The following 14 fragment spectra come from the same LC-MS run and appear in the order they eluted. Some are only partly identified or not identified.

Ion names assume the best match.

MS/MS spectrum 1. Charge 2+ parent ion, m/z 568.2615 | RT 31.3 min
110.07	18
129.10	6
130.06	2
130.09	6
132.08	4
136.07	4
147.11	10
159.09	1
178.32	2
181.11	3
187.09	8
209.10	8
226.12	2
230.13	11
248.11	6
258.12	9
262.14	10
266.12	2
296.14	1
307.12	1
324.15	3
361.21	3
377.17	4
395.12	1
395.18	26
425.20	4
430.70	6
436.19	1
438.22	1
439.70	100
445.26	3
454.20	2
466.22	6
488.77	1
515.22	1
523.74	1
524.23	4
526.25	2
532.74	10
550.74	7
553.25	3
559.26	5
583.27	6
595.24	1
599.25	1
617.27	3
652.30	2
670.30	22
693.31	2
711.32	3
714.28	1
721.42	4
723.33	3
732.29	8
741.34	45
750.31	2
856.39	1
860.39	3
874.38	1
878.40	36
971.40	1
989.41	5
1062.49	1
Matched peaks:
147.11  y1 +K
262.14  y2 +D
425.20  y3 +Y
526.25  y4 +T
583.27  y5 +G
670.30  y6 +S
741.34  y7 +A
878.40  y8 +H
439.70  y8 2+
532.74  y9 2+ +W
258.12  b2 +AW
395.18  b3 +H
466.22  b4 +A
553.25  b5 +S
711.32  b7 +GT
874.38  b8 +Y
989.41  b9 +D
129.10  y1-H2O
130.09  y1-NH3
652.30  y6-H2O
723.33  y7-H2O
860.39  y8-H2O
430.70  y8-H2O 2+
523.74  y9-H2O 2+
524.23  y9-NH3 2+
377.17  b3-H2O
693.31  b7-H2O
971.40  b9-H2O
230.13  a2
438.22  a4
559.26  prec-H2O 2+
181.11  int HA-CO
209.10  int HA
296.14  int HAS
324.15  int WH
110.07  imm(H)
136.07  imm(Y)
159.09  imm(W)
Peptide candidates:
1. AWHASGTYDK | 0.99
Modified residues: none
Molecular formula: C51H70N14O16

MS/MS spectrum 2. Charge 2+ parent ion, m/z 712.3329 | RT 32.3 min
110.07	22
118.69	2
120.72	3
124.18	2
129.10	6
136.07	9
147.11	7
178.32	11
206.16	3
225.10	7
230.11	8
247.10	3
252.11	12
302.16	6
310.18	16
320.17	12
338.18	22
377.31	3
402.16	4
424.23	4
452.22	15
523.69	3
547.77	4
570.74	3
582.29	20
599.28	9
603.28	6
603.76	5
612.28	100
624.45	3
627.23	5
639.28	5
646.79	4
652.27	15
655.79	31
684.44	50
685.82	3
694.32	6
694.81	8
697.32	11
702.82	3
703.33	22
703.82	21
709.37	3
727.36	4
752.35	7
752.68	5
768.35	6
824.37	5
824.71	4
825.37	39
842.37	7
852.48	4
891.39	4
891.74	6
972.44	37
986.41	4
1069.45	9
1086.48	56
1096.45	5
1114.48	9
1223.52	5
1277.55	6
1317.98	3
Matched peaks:
147.11  y1 +K
310.18  y2 +Y
582.29  y5 +GSQ
697.32  y6 +D
768.35  y7 +A
825.37  y8 +G
972.44  y9 +F
1086.48  y10 +N
612.28  y11 2+ +H
655.79  y12 2+ +S
338.18  b3 +LSH
452.22  b4 +N
599.28  b5 +F
727.36  b7 +GA
842.37  b8 +D
1114.48  b11 +GSQ
1277.55  b12 +Y
639.28  b12 2+
129.10  y1-H2O
1069.45  y10-NH3
603.28  y11-H2O 2+
603.76  y11-NH3 2+
646.79  y12-H2O 2+
320.17  b3-H2O
824.37  b8-H2O
703.33  prec-H2O 2+
703.82  prec-NH3 2+
225.10  int SH
252.11  int HN
110.07  imm(H)
136.07  imm(Y)
Peptide candidates:
1. LSHNFGADGSQYK | 0.99
Modified residues: none
Molecular formula: C62H90N18O21

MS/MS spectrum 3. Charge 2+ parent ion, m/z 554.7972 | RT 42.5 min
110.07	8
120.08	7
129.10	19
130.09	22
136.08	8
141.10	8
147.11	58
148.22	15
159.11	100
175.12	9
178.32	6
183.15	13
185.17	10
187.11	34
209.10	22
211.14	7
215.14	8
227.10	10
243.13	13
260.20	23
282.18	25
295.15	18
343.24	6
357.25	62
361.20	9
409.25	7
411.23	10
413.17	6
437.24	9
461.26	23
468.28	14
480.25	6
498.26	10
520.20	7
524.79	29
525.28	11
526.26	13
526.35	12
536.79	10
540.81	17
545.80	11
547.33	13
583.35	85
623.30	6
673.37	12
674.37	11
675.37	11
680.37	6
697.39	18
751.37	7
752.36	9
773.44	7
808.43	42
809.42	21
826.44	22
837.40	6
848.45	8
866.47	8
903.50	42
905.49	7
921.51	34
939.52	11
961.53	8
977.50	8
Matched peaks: no assignments
Peptide candidates: no confident match

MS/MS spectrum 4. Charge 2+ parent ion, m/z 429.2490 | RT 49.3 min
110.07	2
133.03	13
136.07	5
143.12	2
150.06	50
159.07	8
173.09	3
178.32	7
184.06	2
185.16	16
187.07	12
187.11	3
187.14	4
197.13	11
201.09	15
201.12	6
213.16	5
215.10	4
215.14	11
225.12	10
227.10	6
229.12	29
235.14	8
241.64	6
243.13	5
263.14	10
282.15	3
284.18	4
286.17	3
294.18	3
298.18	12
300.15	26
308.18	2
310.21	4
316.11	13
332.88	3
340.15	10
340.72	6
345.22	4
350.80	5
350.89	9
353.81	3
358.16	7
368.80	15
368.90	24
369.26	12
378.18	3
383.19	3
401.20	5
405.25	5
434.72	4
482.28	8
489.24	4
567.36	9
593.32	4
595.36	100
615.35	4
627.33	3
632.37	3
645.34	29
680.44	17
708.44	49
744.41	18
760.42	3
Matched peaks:
150.06  y1 +M
263.14  y2 +L
489.24  y4 +PE
645.34  y5 +R
744.41  y6 +V
213.16  b2 +LV
369.26  b3 +R
595.36  b5 +PE
298.18  b5 2+
708.44  b6 +L
627.33  y5-H2O
185.16  a2
567.36  a5
680.44  a6
215.14  int EL-CO
225.12  int EL-H2O
227.10  int PE
243.13  int EL
Peptide candidates:
1. LVRPELM | 0.95
Modified residues: none
Molecular formula: C38H68N10O10S

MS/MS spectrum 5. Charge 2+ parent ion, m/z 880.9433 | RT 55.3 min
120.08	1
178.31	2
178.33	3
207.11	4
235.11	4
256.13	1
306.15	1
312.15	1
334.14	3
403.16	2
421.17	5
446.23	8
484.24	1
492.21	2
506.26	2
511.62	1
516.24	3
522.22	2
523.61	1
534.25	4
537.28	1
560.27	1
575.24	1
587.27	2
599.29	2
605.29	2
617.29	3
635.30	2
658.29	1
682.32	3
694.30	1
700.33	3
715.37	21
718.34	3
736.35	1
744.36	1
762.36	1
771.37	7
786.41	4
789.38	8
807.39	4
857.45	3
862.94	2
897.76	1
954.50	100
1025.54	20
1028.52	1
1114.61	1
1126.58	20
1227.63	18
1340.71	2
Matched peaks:
446.23  y4
715.37  y7 +PAT
786.41  y8 +A
857.45  y9 +A
954.50  y10 +P
1025.54  y11 +A
1126.58  y12 +T
1227.63  y13 +T
1340.71  y14 +L
235.11  b2 +SF
306.15  b3 +A
421.17  b4 +D
534.25  b5 +L
635.30  b6 +T
736.35  b7 +T
807.39  b8 +A
403.16  b4-H2O
516.24  b5-H2O
617.29  b6-H2O
718.34  b7-H2O
789.38  b8-H2O
207.11  a2
506.26  a5
334.14  int FAD
120.08  imm(F)
Peptide candidates:
1. SFADLTTAPAAPATPSSR | 0.99
Modified residues: none
Molecular formula: C76H121N21O27
Protein's organism: Rhodotorula toruloides

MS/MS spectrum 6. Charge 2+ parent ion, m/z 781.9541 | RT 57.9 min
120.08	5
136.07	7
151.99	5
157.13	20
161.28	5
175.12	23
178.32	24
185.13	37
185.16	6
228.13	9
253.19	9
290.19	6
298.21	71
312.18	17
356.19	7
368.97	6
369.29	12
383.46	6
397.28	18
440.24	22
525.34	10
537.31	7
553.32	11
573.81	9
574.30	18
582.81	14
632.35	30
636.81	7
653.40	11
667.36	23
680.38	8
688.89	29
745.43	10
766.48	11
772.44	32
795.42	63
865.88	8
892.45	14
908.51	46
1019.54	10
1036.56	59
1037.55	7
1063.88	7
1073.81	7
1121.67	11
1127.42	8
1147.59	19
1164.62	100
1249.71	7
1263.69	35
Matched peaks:
175.12  y1 +R
312.18  y2 +H
440.24  y3 +Q
553.32  y4 +L
667.36  y5 +N
795.42  y6 +Q
908.51  y7 +I
1036.56  y8 +Q
1164.62  y9 +Q
582.81  y9 2+
1263.69  y10 +V
632.35  y10 2+
688.89  y11 2+ +L
745.43  y12 2+ +L
185.13  b2 +AL
298.21  b3 +L
397.28  b4 +V
525.34  b5 +Q
653.40  b6 +Q
766.48  b7 +I
1121.67  b10 +QNL
1249.71  b11 +Q
1019.54  y8-NH3
1147.59  y9-NH3
574.30  y9-NH3 2+
680.38  y11-NH3 2+
157.13  a2
369.29  a4
772.44  prec-NH3 2+
228.13  int VQ
356.19  int VQQ
Peptide candidates:
1. ALLVQQIQNLQHR via the M+2 peak | 0.99
Modified residues: none
Molecular formula: C68H117N23O19

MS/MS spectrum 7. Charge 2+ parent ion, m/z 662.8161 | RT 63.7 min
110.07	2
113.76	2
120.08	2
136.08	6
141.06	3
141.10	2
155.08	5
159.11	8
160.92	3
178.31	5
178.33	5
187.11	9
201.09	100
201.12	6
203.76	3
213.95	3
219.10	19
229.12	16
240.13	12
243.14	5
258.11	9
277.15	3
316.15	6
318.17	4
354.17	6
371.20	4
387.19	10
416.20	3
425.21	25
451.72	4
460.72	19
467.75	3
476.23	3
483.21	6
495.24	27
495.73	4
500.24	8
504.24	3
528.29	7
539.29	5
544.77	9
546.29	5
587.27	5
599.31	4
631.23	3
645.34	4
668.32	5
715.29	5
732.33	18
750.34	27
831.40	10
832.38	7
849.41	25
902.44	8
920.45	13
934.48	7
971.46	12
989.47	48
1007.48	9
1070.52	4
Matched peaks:
219.10  y2 +EA
318.17  y3 +V
258.11  b2 +QE
371.20  b3 +L
500.24  b4 +E
587.27  b5 +S
750.34  b6 +Y
849.41  b7 +V
920.45  b8 +A
1007.48  b9 +S
201.09  y2-H2O
387.19  y4-H2O
354.17  b3-NH3
483.21  b4-NH3
732.33  b6-H2O
831.40  b7-H2O
832.38  b7-NH3
902.44  b8-H2O
989.47  b9-H2O
229.12  int VE
243.14  int EL
316.15  int SVE
136.08  imm(Y)
Peptide candidates:
1. QELESYVASVEA | 0.99
Modified residues: none
Molecular formula: C57H89N13O23

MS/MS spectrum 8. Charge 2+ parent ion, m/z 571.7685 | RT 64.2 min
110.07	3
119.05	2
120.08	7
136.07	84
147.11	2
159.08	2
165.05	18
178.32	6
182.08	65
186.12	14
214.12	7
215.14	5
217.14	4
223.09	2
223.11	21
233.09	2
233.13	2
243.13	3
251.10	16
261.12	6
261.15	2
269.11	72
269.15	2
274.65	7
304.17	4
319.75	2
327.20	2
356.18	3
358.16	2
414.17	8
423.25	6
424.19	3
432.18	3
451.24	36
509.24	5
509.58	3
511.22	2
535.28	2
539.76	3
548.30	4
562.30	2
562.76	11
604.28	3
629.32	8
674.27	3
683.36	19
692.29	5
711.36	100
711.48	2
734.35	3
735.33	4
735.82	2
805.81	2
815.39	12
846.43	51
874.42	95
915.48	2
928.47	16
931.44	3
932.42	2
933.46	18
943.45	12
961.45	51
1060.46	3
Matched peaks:
182.08  y1 +Y
269.11  y2 +S
432.18  y3 +Y
692.29  y5 +PY
451.24  b3 +RFF
548.30  b4 +P
274.65  b4 2+
711.36  b5 +Y
356.18  b5 2+
874.42  b6 +Y
961.45  b7 +S
251.10  y2-H2O
414.17  y3-H2O
674.27  y5-H2O
943.45  b7-H2O
423.25  a3
683.36  a5
846.43  a6
933.46  a7
562.76  prec-H2O 2+
233.13  int PY-CO
261.12  int PY
511.22  int PYYS
120.08  imm(F)
136.07  imm(Y)
Peptide candidates:
1. RFFPYYSY | 0.98
Modified residues: none
Molecular formula: C59H71N11O13

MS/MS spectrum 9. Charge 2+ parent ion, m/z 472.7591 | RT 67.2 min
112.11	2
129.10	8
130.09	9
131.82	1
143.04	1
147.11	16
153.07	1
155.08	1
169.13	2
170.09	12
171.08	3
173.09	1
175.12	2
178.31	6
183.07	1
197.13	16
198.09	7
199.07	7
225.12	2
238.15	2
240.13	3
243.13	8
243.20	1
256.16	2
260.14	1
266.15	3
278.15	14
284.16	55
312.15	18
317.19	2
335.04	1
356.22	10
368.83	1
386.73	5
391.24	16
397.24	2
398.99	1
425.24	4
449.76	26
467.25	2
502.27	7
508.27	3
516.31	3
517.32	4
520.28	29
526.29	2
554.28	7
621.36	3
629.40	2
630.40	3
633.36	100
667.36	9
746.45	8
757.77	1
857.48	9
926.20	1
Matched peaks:
147.11  y1 +K
278.15  y2 +M
391.24  y3 +L
520.28  y4 +E
633.36  y5 +I
317.19  y5 2+
746.45  y6 +I
199.07  b2 +DT[Dehydrated]
312.15  b3 +I
425.24  b4 +I
554.28  b5 +E
667.36  b6 +L
129.10  y1-H2O
130.09  y1-NH3
260.14  y2-H2O
502.27  y4-H2O
171.08  a2
284.16  a3
397.24  a4
526.29  a5
169.13  int T[Dehydrated]I-CO
197.13  int T[Dehydrated]I
225.12  int IE-H2O
243.13  int IE
356.22  int IIE
Peptide candidates:
1. DT[Dehydrated]IIELMK | 0.50
2. D[Dehydrated]TIIELMK | 0.40
Too few site-determining ions to place the modification firmly.

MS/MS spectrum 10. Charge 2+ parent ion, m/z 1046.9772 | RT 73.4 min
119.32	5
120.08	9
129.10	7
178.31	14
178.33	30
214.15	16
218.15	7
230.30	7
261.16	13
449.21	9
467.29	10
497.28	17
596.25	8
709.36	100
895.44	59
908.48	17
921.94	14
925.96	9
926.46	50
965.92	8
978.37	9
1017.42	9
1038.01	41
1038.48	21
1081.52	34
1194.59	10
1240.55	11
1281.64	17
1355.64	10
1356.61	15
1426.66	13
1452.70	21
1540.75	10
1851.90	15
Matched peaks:
261.16  y2 +NK
497.28  y4 +HV
709.36  y6 +PD
895.44  y7 +W
1081.52  y8 +W
1194.59  y9 +L
1281.64  y10 +S
1452.70  y12 +GN
921.94  y15 2+ +FNE
129.10  y1-H2O
1038.48  prec-NH3 2+
120.08  imm(F)
Peptide candidates:
1. YSFNEGNSLWWPDHVNK | 0.99
Modified residues: none
Molecular formula: C97H129N25O28

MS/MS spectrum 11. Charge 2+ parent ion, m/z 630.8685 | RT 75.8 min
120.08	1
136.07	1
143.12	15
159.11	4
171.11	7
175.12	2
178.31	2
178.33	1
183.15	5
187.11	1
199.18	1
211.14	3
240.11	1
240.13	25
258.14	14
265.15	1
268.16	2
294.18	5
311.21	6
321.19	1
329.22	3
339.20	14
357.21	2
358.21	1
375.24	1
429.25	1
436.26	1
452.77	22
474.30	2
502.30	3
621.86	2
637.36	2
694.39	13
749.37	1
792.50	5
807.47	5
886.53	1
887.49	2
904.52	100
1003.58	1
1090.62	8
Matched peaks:
175.12  y1 +R
375.24  y3 +SL
474.30  y4 +V
637.36  y5 +Y
694.39  y6 +G
807.47  y7 +L
904.52  y8 +P
452.77  y8 2+
1003.58  y9 +V
502.30  y9 2+
1090.62  y10 +S
171.11  b2 +GI
258.14  b3 +S
357.21  b4 +V
358.21  y3-NH3
887.49  y8-NH3
240.13  b3-H2O
339.20  b4-H2O
436.26  b5-H2O
143.12  a2
329.22  a4
621.86  prec-H2O 2+
159.11  int SV-CO
183.15  int PL-CO
187.11  int SV
211.14  int PL
268.16  int PLG
136.07  imm(Y)
Peptide candidates:
1. GISVPLGYVSLR | 0.80
2. GLSVPLGYVSLR | 0.20
The sequence fits with Ile and with Leu.

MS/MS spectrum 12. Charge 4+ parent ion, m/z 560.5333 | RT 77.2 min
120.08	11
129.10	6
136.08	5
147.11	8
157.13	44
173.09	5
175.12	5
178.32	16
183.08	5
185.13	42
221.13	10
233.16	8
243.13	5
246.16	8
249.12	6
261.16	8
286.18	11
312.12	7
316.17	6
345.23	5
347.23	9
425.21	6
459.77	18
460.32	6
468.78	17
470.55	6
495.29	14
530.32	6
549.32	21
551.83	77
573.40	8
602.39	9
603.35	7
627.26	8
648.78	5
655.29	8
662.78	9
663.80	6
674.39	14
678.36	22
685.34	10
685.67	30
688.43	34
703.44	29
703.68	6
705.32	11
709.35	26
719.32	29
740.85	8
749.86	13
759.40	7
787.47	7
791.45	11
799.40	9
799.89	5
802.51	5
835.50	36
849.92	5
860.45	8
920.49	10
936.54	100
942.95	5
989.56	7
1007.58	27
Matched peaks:
147.11  y1 +K
602.39  y5
703.44  y6 +T
802.51  y7 +V
685.34  y12 2+
749.86  y13 2+ +E
799.40  y14 2+ +V
849.92  y15 2+ +T
942.95  y17 2+ +DA
185.13  b2 +LA
129.10  y1-H2O
740.85  y13-H2O 2+
157.13  a2
Peptide candidates:
1. LAGLDATVEGETNQVTTQLIK with a calcium ion in place of two protons (+37.947 Da); the site is not settled | 0.90

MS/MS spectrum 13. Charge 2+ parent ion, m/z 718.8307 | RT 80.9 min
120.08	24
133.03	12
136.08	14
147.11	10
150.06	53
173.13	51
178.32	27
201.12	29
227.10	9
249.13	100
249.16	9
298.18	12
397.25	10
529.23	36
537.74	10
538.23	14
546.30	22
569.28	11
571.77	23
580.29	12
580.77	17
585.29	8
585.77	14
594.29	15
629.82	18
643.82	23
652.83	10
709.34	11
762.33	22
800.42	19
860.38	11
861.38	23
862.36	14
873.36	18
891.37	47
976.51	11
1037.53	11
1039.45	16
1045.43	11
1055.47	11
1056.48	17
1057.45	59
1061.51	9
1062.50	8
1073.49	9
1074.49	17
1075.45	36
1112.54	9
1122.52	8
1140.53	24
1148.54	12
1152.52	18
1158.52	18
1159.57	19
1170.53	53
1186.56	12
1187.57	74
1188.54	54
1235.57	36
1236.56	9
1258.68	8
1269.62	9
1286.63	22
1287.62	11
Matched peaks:
150.06  y1 +M
249.13  y2 +V
546.30  y5 +PSI
862.36  y7 +YE[Cation:Al]
1062.50  y9 +SI
1236.56  y11 +SS
201.12  b2 +SL
891.37  b8
1075.45  b10 +PS
1188.54  b11 +I
1287.62  b12 +V
873.36  b8-H2O
1057.45  b10-H2O
1170.53  b11-H2O
1269.62  b12-H2O
173.13  a2
298.18  int PSI
397.25  int PSIV
136.08  imm(Y)
Peptide candidates:
1. SLSSSIYEPSIVM, carrying an aluminium ion in place of three protons (+23.958 Da) at an undetermined site | 0.90
Protein's organism: Rhodotorula toruloides

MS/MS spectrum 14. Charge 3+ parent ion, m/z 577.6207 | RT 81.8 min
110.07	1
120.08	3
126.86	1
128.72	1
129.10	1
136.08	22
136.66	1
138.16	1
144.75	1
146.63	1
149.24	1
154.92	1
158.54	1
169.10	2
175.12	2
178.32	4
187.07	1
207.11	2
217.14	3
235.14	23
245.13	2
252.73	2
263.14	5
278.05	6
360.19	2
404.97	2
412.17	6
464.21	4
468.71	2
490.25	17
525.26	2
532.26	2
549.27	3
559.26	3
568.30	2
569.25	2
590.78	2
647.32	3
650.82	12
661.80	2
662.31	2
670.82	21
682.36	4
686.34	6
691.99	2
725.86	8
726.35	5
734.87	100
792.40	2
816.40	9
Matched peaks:
682.36  y5
650.82  y10 2+
686.34  y11 2+ +A
734.87  y12 2+ +P
490.25  y12 3+
816.40  y13 2+ +Y
263.14  b2 +VY
360.19  b3 +P
129.10  y1-H2O
725.86  y12-H2O 2+
726.35  y12-NH3 2+
245.13  b2-H2O
235.14  a2
169.10  int PA
136.08  imm(Y)
Peptide candidates:
1. VYPAPQELLMIYQK with a calcium ion in place of two protons (+37.947 Da); the site is not settled | 0.40

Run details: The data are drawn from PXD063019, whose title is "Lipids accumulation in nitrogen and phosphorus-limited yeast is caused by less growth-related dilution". The study covers Yarrowia lipolytica and Rhodotorula toruloides. Experimental condition: strain: IFO0880; material: cells; method: label-free data-dependent acquisition, Orbitrap Fusion Lumos. Proteins were digested with trypsin. The data were collected using HCD fragmentation.